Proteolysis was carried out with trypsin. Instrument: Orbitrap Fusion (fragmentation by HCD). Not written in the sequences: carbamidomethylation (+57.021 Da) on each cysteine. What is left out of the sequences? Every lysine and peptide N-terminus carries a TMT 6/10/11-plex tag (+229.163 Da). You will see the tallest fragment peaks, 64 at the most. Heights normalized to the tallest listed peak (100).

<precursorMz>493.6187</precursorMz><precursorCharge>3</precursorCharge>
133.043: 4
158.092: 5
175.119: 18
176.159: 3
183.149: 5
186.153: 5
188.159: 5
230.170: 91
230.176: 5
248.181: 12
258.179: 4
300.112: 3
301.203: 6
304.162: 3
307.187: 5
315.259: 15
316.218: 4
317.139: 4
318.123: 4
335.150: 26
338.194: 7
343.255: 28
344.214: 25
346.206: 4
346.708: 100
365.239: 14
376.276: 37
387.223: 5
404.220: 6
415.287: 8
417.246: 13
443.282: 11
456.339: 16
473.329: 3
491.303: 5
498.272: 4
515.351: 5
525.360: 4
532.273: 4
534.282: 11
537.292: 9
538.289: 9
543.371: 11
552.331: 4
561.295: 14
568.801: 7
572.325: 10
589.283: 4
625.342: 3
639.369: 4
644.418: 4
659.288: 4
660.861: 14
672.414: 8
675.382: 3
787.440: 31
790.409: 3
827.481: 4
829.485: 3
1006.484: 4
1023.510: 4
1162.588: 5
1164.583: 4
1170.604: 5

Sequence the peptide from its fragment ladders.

For the precursor at m/z 493.6187 in charge state 3+, the neutral mass is 1477.834 Da.

b series, N-terminal end first, starting from the mass of a proton (1.007):
b1 343.255: +342.248 = L/I with the terminal +229.16
b2 456.339: +113.084 = L/I
b3 543.371: +87.032 = S
b4 672.414: +129.043 = E
b5 787.440: +115.026 = D
From the final b ion to the full peptide (MH+, water subtracted): 673.39 = a gap that this step does not resolve

What the steps support is LLSED<673.39>; they leave the rest open. L = Leu or Ile.

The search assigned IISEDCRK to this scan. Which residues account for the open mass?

C[Carbamidomethyl]RK[TMT6plex] weighs 673.390, for the gap of 673.39.
The whole peptide comes to 1477.833 Da, against 1477.834 measured.

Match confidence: very strong, 99%
Labelled peaks: 133.043 is C(cam) immonium, 230.170 is whole tag, 258.179 is y2-NH3^2, 315.259 is a1, 317.139 is CR internal, 338.194 is y3-NH3^2, 343.255 is b1, 346.708 is y3^2, 376.276 is y1, 404.220 is y4^2, 456.339 is b2, 515.351 is y2-NH3, 525.360 is b3-H2O, 543.371 is b3, 568.801 is y7^2, 644.418 is a4, 672.414 is b4, 675.382 is y3-NH3, 787.440 is b5, 790.409 is y4-NH3, 1006.484 is y6-NH3, 1023.510 is y6